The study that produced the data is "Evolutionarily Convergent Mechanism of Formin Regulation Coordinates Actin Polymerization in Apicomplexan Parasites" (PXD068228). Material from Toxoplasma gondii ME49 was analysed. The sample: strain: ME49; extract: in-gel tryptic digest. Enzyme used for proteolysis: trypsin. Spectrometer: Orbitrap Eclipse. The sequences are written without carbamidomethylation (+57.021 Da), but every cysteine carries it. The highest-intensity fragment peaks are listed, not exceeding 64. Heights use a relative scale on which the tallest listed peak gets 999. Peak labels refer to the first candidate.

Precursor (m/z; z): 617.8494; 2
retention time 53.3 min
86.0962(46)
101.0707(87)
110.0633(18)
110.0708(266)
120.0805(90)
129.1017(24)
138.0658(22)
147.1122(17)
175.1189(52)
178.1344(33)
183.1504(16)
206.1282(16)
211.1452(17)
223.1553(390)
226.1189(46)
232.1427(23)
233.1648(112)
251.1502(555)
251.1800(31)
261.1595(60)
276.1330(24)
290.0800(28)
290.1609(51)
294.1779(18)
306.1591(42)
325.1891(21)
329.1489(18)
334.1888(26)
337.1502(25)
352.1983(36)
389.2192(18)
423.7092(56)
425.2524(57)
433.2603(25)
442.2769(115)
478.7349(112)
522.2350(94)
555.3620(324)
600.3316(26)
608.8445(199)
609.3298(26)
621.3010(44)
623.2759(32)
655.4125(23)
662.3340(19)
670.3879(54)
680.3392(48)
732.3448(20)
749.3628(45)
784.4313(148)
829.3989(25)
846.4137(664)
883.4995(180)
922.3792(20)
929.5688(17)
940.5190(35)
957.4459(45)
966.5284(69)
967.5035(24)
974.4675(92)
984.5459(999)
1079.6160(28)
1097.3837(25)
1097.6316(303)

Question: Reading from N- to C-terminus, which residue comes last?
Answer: Arginine [R].

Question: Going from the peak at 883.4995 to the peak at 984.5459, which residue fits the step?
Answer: The gap equals 101.0464 and corresponds to threonine (T), which has a residue mass of 101.0477.

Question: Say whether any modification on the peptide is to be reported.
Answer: No, none.

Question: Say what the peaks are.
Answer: [(175.1189, "y1 +R"), (232.1427, "y2 +G"), (442.2769, "y4 +PL"), (555.3620, "y5 +L"), (670.3879, "y6 +D"), (784.4313, "y7 +N"), (883.4995, "y8 +V"), (984.5459, "y9 +T"), (1097.6316, "y10 +L"), (251.1502, "b2 +HL"), (352.1983, "b3 +T"), (680.3392, "b6 +VND"), (425.2524, "y4-17"), (966.5284, "y9-18"), (1079.6160, "y10-18"), (334.1888, "b3-18"), (433.2603, "b4-18"), (223.1553, "a2"), (608.8445, "parent-18(2+)"), (609.3298, "parent-17(2+)"), (183.1504, "LP-28 internal"), (211.1452, "LP internal"), (86.0962, "imm. L/I"), (110.0708, "imm. H")]

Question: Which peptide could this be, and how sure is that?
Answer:
- HLTVNDLPLGR (prob. 99%)
Further peaks fit a co-eluting peptide: LFQPQVSEMR (2+), giving b2 261.1595, y2 306.1591, b3 389.2192, y4 522.2350, y5 621.3010, y6 749.3628, y7 846.4137, y8 974.4675